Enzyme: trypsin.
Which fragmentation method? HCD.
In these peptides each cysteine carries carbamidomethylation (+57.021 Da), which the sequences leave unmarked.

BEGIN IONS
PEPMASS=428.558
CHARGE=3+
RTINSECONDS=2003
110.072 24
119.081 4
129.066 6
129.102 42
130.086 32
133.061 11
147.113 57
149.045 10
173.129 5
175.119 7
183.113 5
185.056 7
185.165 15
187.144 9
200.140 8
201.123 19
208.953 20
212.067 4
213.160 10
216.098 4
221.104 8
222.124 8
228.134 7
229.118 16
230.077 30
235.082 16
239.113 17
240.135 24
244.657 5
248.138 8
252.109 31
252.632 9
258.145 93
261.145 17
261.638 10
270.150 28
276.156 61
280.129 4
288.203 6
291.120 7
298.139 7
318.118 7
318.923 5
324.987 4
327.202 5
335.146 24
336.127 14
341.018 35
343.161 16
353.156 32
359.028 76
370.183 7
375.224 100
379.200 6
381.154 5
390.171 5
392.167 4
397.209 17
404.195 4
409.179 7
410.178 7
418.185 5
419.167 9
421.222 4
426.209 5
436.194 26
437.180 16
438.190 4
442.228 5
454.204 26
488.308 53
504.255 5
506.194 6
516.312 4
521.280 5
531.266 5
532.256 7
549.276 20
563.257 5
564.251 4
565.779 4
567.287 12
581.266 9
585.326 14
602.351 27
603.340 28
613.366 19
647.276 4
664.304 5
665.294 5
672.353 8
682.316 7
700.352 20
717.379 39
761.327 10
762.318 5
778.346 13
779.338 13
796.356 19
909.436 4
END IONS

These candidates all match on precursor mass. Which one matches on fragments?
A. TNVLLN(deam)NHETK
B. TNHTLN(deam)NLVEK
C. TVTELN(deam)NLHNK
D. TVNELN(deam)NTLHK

It is B, TNHTLN(deam)NLVEK.

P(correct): 90%
Runners-up: TNHTLNN(deam)LVEK (5%)
Fragment assignments for the first candidate:
y1	147.113
y2	276.156
y3	375.224
y4	488.308
y4++	244.657
y5	602.351
y6	717.379
b2	216.098
b3	353.156
b4	454.204
b5	567.287
b6	682.316
b7	796.356
b8	909.436
y1-H2O	129.102
y1-NH3	130.086
y2-H2O	258.145
y5-NH3	585.326
y6-NH3	700.352
b3-H2O	335.146
b3-NH3	336.127
b4-H2O	436.194
b4-NH3	437.180
b5-H2O	549.276
b6-H2O	664.304
b6-NH3	665.294
b7-H2O	778.346
b7-NH3	779.338
b7-NH3++	390.171
a4	426.209
int LV-CO	185.165
int NL-CO	200.140
int LN(deam)-CO	201.123
int LV	213.160
int HT-H2O	221.104
int NL	228.134
int LN(deam)	229.118
int N(deam)N	230.077
int HT	239.113
int NH	252.109
int NLV	327.202
int LN(deam)N	343.161
int N(deam)NLV	442.228
H immonium	110.072